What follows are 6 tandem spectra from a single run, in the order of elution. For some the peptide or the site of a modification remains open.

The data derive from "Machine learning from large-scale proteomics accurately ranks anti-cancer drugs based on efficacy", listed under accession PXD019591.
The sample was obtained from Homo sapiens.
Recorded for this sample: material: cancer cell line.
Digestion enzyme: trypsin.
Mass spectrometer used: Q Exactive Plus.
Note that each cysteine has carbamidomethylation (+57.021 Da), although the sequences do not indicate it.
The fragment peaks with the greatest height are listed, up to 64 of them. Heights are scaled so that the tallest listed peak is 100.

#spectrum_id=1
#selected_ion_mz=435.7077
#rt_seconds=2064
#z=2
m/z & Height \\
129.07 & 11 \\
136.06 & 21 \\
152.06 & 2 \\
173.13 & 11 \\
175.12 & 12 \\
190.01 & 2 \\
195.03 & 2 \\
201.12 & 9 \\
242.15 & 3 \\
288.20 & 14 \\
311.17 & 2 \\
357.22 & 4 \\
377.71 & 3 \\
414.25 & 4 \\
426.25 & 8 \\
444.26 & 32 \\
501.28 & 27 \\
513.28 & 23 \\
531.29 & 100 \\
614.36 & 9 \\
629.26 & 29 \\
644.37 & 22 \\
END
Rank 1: GALSSS[+79.9663]LR
Estimated probability: 90%
Could also be: GALSS[+79.9663]SLR (10%)
Theoretical neutral mass: 869.4008 Da | Residues whose order the peaks leave open: G1-A2, S4-S6
Fragment ions, taking the likeliest candidate: 129.07: b2 | 173.13: int LS-CO | 175.12: y1 | 201.12: int LS | 242.15: b3 | 288.20: y2 | 311.17: b4-H2O | 357.22: y3-H3PO4 | 444.26: y4-H3PO4 | 531.29: y5-H3PO4 | 629.26: y5 | 644.37: y6-H3PO4

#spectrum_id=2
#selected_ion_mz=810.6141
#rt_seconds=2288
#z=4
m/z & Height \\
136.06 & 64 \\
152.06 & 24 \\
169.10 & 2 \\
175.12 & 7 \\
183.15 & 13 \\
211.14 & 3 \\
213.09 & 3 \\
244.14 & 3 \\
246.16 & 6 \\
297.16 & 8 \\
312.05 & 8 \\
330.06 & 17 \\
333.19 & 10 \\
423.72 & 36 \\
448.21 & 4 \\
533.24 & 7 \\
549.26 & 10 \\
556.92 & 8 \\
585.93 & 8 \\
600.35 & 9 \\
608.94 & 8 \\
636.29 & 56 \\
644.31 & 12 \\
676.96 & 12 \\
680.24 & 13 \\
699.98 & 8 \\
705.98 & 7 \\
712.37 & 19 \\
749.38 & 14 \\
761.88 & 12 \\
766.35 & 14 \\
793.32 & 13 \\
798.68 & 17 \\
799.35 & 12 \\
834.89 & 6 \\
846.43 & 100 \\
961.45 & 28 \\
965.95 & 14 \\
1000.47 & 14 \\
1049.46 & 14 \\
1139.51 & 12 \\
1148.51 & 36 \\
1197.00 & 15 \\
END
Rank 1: RSS[+79.9663]EASPLGAGRPHNASSADSYDPISTDASR
Estimated probability: 55%
Could also be: RSSEAS[+79.9663]PLGAGRPHNASSADSYDPISTDASR (25%); RS[+79.9663]SEASPLGAGRPHNASSADSYDPISTDASR (10%)
Fragment ions, taking the likeliest candidate: 175.12: y1 | 183.15: int PL-CO | 211.14: int PL | 213.09: int DP | 244.14: b2 | 333.19: y3 | 423.72: y8²⁺ | 448.21: y4 | 533.24: b15³⁺ | 549.26: y5 | 556.92: b16³⁺ | 585.93: b17³⁺ | 636.29: y6 | 676.96: b20³⁺ | 680.24: b6-H2O | 705.98: b21³⁺ | 749.38: y7 | 798.68: b23³⁺ | 834.89: b16²⁺ | 846.43: y8 | 961.45: y9 | 965.95: b20-H3PO4²⁺ | 1049.46: b21-H2O²⁺ | 1148.51: b23-H3PO4²⁺

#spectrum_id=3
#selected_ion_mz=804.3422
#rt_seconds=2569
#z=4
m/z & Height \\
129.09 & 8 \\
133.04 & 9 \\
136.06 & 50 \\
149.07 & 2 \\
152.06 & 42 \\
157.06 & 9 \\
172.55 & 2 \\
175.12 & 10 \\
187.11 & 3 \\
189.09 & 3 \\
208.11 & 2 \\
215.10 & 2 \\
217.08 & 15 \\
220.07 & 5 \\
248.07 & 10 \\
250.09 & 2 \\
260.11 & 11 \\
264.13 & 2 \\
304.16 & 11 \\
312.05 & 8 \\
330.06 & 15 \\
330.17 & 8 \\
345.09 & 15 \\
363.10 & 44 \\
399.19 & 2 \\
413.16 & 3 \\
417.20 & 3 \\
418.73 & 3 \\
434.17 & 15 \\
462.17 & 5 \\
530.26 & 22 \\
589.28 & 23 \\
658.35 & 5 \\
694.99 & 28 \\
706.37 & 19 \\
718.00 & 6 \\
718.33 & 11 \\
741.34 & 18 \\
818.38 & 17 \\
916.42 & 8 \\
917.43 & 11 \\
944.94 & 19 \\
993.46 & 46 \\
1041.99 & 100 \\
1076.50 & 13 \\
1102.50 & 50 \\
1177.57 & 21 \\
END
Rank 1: CSDVSELSSS[+79.9663]PPGPYHQEPYVCKPEER
Estimated probability: 80%
Could also be: CSDVSELS[+79.9663]SSPPGPYHQEPYVCKPEER (5%)
Fragment ions, taking the likeliest candidate: 133.04: a1 | 175.12: y1 | 187.11: int VS | 189.09: int SE-CO | 215.10: int DV | 217.08: int SE | 220.07: a2 | 248.07: b2 | 260.11: int VC | 304.16: y2 | 330.17: int SEL | 345.09: b3-H2O | 363.10: b3 | 417.20: int SELS | 434.17: a4 | 462.17: b4 | 530.26: y4 | 589.28: y9²⁺ | 658.35: y5 | 694.99: y17³⁺ | 818.38: y6 | 916.42: y14²⁺ | 917.43: y7 | 944.94: y15²⁺ | 993.46: y16²⁺ | 1041.99: y17²⁺ | 1076.50: y18-H3PO4²⁺ | 1177.57: y9

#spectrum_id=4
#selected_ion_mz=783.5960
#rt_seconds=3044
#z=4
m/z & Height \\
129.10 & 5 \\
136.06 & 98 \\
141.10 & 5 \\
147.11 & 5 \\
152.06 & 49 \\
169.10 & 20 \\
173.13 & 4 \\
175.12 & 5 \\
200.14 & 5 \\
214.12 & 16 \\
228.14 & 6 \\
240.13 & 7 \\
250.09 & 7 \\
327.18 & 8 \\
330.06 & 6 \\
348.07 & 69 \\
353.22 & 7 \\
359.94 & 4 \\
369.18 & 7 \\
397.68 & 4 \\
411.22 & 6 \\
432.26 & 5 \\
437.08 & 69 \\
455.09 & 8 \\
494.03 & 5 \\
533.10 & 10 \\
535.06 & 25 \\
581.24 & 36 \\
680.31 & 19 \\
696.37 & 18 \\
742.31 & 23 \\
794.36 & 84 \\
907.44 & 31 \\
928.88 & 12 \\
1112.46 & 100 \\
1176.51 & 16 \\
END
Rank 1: RS[+79.9663]TGVVNIPAAECLDEYEDDEAGQKER
Estimated probability: 60%
Could also be: RST[+79.9663]GVVNIPAAECLDEYEDDEAGQKER (30%)
Fragment ions, taking the likeliest candidate: 175.12: y1 | 240.13: int PAA | 327.18: b3-H3PO4 | 353.22: int IPAA | 369.18: int PAAE | 397.68: b7²⁺ | 432.26: y3 | 581.24: b5 | 680.31: b6 | 696.37: b7-H3PO4 | 742.31: y19³⁺ | 794.36: b7 | 907.44: b8 | 928.88: y15²⁺ | 1176.51: y10

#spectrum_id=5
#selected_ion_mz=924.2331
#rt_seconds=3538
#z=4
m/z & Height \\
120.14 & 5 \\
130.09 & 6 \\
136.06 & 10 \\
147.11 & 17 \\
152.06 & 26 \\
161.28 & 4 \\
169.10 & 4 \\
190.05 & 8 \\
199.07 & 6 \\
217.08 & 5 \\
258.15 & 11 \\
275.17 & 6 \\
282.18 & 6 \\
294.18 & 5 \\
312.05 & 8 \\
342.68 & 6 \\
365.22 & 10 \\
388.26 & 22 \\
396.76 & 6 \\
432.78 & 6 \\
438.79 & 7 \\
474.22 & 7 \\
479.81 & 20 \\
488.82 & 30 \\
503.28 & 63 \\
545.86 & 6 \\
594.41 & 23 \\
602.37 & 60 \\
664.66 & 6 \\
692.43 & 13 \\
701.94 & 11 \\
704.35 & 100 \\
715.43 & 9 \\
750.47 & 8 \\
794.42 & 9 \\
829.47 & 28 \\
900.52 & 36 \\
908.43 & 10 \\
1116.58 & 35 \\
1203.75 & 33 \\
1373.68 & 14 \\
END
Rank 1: RKPVLPALTINPTIAEGPS[+79.9663]PTSEGASEANLVDLQK
Estimated probability: 50%
Could also be: RKPVLPALTINPT[+79.9663]IAEGPSPTSEGASEANLVDLQK (25%); RKPVLPALTINPTIAEGPSPTS[+79.9663]EGASEANLVDLQK (5%); none of these (20%)
Fragment ions, taking the likeliest candidate: 130.09: y1-NH3 | 147.11: y1 | 169.10: int PA | 199.07: int SE-H2O | 217.08: int SE | 258.15: y2-NH3 | 275.17: y2 | 282.18: int LPA | 388.26: y3 | 479.81: b9-H2O²⁺ | 488.82: b9²⁺ | 503.28: y4 | 594.41: b5 | 602.37: b11²⁺ | 692.43: b13-H2O²⁺ | 715.43: y6 | 829.47: y7 | 900.52: y8 | 1116.58: y10 | 1203.75: b11 | 1373.68: y13

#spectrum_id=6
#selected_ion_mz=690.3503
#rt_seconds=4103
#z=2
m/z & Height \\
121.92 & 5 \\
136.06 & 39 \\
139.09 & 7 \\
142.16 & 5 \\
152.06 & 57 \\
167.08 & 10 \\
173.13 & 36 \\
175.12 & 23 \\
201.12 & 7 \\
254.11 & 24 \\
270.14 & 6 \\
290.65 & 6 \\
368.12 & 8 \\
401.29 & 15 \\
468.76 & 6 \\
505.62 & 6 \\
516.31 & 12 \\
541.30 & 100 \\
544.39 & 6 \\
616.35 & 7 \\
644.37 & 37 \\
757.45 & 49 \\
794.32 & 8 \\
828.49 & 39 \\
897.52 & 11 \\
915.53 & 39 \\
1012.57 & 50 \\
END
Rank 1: SIS[+79.9663]PSALQDLLR
Estimated probability: 99%
Theoretical neutral mass: 1378.6857 Da | Residues whose order the peaks leave open: S1-I2
Fragment ions: 173.13: a2 | 175.12: y1 | 201.12: b2 | 270.14: b3-H3PO4 | 368.12: b3 | 401.29: y3 | 516.31: y4 | 541.30: y10-H3PO4²⁺ | 644.37: y5 | 757.45: y6 | 828.49: y7 | 897.52: y8-H2O | 915.53: y8 | 1012.57: y9